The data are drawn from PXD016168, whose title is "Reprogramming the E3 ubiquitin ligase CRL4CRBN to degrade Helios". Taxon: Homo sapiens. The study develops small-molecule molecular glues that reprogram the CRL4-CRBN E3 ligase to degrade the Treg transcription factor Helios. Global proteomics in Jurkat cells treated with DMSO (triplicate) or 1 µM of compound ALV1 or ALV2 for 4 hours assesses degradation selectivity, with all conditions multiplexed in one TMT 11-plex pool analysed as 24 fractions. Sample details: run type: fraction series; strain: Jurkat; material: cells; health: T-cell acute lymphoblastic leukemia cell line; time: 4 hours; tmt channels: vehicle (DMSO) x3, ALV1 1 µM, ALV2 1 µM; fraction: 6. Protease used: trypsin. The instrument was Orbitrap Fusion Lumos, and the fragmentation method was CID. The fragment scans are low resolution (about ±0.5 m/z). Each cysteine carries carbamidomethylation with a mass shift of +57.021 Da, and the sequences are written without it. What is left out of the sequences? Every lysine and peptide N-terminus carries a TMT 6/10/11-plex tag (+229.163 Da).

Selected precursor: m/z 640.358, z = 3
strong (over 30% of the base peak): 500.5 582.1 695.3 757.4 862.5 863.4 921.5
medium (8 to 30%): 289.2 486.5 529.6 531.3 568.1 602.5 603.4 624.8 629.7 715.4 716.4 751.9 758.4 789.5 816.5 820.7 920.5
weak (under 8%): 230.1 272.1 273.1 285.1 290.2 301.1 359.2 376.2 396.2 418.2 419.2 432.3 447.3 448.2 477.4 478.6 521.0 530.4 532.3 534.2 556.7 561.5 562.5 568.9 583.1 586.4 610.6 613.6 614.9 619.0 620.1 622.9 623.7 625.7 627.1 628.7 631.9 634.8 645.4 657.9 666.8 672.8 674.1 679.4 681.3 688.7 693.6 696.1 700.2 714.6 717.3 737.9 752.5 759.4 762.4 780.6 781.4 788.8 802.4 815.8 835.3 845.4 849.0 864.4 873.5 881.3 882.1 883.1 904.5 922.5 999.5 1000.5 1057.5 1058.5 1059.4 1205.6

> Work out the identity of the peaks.
y2+ +NR	289.2
y3+ +E	418.2
y6+ +LII	757.4
y7+ +Y	920.5
y8+ +H	1057.5
y8++	529.6
b4+	602.5
b5+ +I	715.4
b6+ +F	862.5
b7++ +H	500.5
b8++ +Y	582.1
b11++ +LII	751.9
y4+ or b3+	531.3
y11++ or b10++	695.3
y3+ 13C	419.2
b5+ 13C	716.4

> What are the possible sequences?
ETAAIFHYLIIENR (confident)